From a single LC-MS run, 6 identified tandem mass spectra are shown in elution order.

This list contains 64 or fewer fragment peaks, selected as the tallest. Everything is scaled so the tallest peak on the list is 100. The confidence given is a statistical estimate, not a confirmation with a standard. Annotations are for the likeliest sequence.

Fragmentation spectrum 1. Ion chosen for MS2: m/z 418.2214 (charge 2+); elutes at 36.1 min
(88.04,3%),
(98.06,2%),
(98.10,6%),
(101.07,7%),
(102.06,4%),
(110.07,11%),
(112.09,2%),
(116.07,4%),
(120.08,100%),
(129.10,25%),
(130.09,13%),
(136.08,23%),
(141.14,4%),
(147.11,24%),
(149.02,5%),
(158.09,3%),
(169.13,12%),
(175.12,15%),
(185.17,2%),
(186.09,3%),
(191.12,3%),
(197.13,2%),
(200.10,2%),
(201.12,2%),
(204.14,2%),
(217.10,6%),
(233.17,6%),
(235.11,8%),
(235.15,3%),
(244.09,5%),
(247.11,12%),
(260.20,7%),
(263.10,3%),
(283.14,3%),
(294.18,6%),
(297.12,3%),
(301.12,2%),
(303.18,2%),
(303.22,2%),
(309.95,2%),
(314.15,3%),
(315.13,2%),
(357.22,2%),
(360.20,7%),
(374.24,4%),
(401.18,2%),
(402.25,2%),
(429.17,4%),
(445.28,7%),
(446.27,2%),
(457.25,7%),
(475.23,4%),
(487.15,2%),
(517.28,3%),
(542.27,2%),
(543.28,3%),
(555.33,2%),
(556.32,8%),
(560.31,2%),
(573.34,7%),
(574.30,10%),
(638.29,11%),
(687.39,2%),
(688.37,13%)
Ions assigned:
147.11  y1
260.20  y2
374.24  y3
445.28  y4
573.34  y5
688.37  y6
263.10  b2
129.10  y1-H2O
130.09  y1-NH3
357.22  y3-NH3
556.32  y5-NH3
235.11  a2
158.09  AN-CO internal
186.09  AN internal
200.10  QA internal
244.09  DQ internal
314.15  QAN internal
315.13  DQA internal
429.17  DQAN internal
88.04  immonium D
101.07  immonium Q
120.08  immonium F
Matches:
* FDQANIK	99%

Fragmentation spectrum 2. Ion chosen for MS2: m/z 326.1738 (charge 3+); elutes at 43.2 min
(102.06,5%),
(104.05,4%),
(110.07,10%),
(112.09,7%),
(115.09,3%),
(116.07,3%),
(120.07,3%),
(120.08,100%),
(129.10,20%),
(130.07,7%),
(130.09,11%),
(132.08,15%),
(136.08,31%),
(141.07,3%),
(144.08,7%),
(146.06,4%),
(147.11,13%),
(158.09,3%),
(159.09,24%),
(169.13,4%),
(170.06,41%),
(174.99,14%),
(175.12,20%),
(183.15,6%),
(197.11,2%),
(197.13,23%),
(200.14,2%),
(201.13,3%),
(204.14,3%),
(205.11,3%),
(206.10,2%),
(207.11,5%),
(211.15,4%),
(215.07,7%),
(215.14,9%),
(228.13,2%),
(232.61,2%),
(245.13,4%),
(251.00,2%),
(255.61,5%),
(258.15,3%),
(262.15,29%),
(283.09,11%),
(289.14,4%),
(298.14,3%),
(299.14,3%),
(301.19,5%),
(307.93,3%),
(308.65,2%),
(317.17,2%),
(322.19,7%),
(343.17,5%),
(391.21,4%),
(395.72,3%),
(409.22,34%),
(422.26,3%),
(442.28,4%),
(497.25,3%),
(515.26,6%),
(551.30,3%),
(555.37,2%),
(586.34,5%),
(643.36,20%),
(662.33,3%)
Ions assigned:
147.11  y1
204.14  y2
301.19  y3
586.34  y5
643.36  y6
322.19  y6²⁺
395.72  y7²⁺
129.10  y1-H2O
130.09  y1-NH3
343.17  GER internal
102.06  immonium E
112.09  immonium R-NH3
120.08  immonium F
159.09  immonium W
Matches:
* WFGERPGK	99%

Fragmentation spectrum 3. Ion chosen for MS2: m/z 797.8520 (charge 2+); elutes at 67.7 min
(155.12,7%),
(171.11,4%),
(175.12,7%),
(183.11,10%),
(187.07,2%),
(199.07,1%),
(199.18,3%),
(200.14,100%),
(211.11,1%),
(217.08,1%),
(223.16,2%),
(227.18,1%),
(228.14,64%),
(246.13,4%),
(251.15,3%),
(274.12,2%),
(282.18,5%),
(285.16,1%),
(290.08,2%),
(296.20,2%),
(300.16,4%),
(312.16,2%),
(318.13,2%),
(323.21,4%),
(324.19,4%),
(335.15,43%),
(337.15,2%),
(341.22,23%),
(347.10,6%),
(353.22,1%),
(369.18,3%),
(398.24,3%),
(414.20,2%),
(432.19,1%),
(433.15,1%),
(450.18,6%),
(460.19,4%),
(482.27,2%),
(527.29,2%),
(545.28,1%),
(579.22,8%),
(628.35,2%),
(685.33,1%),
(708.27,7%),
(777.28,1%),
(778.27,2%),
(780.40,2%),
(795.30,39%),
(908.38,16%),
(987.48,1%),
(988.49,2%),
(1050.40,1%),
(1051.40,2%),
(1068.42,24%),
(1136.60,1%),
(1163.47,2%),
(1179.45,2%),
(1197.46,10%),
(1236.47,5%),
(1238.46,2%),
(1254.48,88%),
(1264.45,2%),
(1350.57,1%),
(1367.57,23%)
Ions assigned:
175.12  y1
335.15  y2
450.18  y3
579.22  y4
708.27  y5
795.30  y6
908.38  y7
1068.42  y8
1197.46  y9
1254.48  y10
1367.57  y11
228.14  b2
341.22  b3
398.24  b4
527.29  b5
318.13  y2-NH3
778.27  y6-NH3
1050.40  y8-H2O
1051.40  y8-NH3
1179.45  y9-H2O
1236.47  y10-H2O
211.11  b2-NH3
323.21  b3-H2O
324.19  b3-NH3
200.14  a2
171.11  IG internal
187.07  GE internal
199.07  SE-H2O internal
199.18  LI-CO internal
217.08  SE internal
227.18  LI internal
246.13  C[Carbamidomethyl]I-CO internal
274.12  C[Carbamidomethyl]I internal
290.08  EC[Carbamidomethyl] internal
300.16  IGE internal
347.10  GEC[Carbamidomethyl] internal
460.19  IGEC[Carbamidomethyl] internal
Matches:
* NLIGEC[Carbamidomethyl]ISEEDC[Carbamidomethyl]R	99%

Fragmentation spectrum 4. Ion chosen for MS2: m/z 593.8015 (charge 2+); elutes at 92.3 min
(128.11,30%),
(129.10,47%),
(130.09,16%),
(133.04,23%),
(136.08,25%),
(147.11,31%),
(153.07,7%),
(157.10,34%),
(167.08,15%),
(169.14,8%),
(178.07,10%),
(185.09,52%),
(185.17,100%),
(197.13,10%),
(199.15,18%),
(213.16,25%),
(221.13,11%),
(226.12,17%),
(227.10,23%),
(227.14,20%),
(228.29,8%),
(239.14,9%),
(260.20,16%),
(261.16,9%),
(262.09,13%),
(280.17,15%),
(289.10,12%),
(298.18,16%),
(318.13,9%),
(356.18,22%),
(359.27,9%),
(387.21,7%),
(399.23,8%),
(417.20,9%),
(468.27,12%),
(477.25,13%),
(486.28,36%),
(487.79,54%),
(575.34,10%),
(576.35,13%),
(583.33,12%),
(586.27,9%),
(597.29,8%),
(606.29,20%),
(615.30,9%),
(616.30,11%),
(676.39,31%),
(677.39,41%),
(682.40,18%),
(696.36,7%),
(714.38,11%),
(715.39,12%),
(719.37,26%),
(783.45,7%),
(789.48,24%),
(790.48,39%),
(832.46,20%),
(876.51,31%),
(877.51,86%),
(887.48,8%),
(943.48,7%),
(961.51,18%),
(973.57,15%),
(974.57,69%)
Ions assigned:
387.21  b3
486.28  b4
583.33  b5
682.40  b6
783.45  b7
943.48  b8
226.12  y2-H2O
227.10  y2-NH3
586.27  y5-H2O
468.27  b4-H2O
133.04  immonium C(cam)
Matches:
* [Gln->pyro-Glu]-QFKVPVTC[Carbamidomethyl]QP	90%
Probable co-eluting peptide: VLPSITSEVLK (2+, m/z 593.36): y1 147.11, b2 213.16, y2 260.20, y3 359.27, y5 575.34, y6 676.39, y7 789.48, y8 876.51, y9 973.57

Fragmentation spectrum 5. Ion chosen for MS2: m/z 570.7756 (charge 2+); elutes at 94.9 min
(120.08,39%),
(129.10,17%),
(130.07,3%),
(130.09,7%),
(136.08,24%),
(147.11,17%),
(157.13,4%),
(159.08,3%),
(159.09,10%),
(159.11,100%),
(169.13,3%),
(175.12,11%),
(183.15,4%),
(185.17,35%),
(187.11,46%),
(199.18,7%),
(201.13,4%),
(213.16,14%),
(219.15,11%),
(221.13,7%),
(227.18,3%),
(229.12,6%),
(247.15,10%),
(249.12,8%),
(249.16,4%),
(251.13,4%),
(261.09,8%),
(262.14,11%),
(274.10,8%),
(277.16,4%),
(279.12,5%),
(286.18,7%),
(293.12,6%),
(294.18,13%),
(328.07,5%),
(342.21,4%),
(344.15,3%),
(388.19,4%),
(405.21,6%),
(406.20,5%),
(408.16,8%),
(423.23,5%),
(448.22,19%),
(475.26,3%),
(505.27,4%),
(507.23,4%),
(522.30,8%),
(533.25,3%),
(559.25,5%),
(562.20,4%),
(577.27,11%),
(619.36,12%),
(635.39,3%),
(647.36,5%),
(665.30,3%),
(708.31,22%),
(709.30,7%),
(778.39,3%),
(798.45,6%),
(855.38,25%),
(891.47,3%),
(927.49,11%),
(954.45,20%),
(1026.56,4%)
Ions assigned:
147.11  y1
262.14  y2
448.22  y3
577.27  y4
708.31  y5
855.38  y6
954.45  y7
187.11  b2
286.18  b3
129.10  y1-H2O
130.09  y1-NH3
559.25  y4-H2O
159.11  a2
219.15  VF-CO internal
247.15  VF internal
261.09  ME internal
279.12  FM internal
408.16  FME internal
507.23  VFME internal
562.20  MEWD internal
120.08  immonium F
159.09  immonium W
Matches:
* SVVFMEWDK	99%
Probable co-eluting peptide: IVEYIVEFK (2+, m/z 570.32): b2 213.16, y2 294.18, b3 342.21, y3 423.23, b4 505.27, y4 522.30, y6 798.45, y7 927.49, y8 1026.56

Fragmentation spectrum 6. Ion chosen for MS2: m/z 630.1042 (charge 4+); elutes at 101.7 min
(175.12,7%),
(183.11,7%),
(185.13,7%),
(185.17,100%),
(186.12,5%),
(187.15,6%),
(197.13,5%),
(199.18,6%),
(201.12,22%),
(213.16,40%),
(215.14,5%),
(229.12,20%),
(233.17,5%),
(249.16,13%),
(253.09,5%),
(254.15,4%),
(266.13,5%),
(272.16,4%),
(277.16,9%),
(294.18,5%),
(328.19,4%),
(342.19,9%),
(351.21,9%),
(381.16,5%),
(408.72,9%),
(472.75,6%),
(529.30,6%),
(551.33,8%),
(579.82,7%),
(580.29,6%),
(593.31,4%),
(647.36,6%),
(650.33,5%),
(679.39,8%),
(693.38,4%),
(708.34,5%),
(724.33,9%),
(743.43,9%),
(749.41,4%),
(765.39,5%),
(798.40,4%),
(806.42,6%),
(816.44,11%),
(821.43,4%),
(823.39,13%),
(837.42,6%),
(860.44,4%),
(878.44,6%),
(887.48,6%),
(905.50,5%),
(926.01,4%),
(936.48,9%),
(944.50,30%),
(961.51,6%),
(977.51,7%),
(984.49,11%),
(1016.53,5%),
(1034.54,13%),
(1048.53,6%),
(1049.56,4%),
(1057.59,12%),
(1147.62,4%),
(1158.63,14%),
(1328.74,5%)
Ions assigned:
294.18  y2
351.21  y3
551.33  y5
679.39  y6
816.44  y7
408.72  y7²⁺
887.48  y8
944.50  y9
472.75  y9²⁺
1057.59  y10
529.30  y10²⁺
1158.63  y11
579.82  y11²⁺
1328.74  y13
213.16  b2
277.16  y2-NH3
185.17  a2
183.11  SI-H2O internal
187.15  IT-CO internal
197.13  IT-H2O internal
201.12  SI internal
215.14  IT internal
229.12  VE internal
253.09  HD internal
254.15  GIT-H2O internal
266.13  HQ internal
272.16  GIT internal
328.19  VEV internal
381.16  GAHD internal
Matches:
* LVEVVGAHDLGVGITLGAHQSIGFK	90%

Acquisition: Derived from Bombyx mori. Conditions of this sample: material: whole animal; time: egg, freshly laid (white); stage: egg. Protease: trypsin. Instrument: Orbitrap Exploris 480; fragmentation: HCD.